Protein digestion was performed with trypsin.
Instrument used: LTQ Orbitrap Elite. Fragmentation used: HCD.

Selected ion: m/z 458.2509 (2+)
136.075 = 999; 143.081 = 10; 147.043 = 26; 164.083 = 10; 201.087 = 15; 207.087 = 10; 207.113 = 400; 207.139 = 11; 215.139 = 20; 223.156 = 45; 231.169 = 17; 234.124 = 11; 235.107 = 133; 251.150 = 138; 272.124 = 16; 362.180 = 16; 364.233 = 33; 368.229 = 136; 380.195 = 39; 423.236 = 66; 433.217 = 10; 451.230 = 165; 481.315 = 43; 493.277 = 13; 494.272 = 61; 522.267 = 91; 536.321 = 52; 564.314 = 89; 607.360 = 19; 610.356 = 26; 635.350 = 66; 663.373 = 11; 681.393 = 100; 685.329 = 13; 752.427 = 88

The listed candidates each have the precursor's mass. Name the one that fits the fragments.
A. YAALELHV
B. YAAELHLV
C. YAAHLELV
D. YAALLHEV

Answer: B, YAAELHLV.

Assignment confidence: very high
Interpreted peaks: 136.075 [imm Y]; 143.081 [AA internal]; 201.087 [AE internal]; 207.113 [a2]; 223.156 [LH-CO internal]; 231.169 [y2]; 235.107 [b2]; 251.150 [LH internal]; 272.124 [AAE internal]; 362.180 [ELH-H2O internal]; 364.233 [LHL internal]; 368.229 [y3]; 380.195 [ELH internal]; 451.230 [AELH internal]; 481.315 [y4]; 493.277 [ELHL internal]; 610.356 [y5]; 681.393 [y6]; 685.329 [b6]; 752.427 [y7]